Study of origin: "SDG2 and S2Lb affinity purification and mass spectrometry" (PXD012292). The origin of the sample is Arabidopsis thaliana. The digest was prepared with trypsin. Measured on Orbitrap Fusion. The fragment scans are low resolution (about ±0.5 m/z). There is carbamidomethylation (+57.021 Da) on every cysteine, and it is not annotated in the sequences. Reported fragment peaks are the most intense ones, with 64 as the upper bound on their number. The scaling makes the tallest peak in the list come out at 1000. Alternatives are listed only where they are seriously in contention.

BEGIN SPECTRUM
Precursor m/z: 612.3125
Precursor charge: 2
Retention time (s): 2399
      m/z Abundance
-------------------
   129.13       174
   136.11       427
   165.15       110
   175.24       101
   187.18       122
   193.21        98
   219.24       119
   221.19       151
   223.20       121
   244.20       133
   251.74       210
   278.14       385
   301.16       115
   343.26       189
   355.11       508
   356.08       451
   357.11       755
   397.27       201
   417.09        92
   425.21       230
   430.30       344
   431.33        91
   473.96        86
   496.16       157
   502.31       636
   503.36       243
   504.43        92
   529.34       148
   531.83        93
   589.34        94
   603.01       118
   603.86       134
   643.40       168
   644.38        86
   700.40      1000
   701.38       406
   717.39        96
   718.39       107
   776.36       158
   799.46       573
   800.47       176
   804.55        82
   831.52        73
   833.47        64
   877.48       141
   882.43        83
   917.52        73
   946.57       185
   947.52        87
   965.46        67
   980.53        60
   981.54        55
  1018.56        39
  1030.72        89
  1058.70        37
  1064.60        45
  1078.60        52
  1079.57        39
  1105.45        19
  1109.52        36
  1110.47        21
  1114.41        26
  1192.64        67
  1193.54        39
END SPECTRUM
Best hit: GGYFVGNVSPAR
How sure: 0.99
Mods: none
Chemical formula: C55H82N16O16
Monoisotopic mass: 1222.6095 Da
Matched intensity: 46%
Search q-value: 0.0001
Measured neutral mass: 1222.610 Da
Fragment matches: y1 +R (175.24); y3 +PA (343.26); y4 +S (430.30); y5 +V (529.34); y6 +N (643.40); y7 +G (700.40); y8 +V (799.46); y9 +F (946.57); y9^2 (473.96); y10 +Y (1109.52); b3 +GGY (278.14); b4 +F (425.21); b8-H2O (776.36); a4 (397.27); immonium Y (136.11); y4 isotope (431.33); y6 isotope (644.38); y7 isotope (701.38); y8 isotope (800.47); y9 isotope (947.52); y10 isotope (1110.47)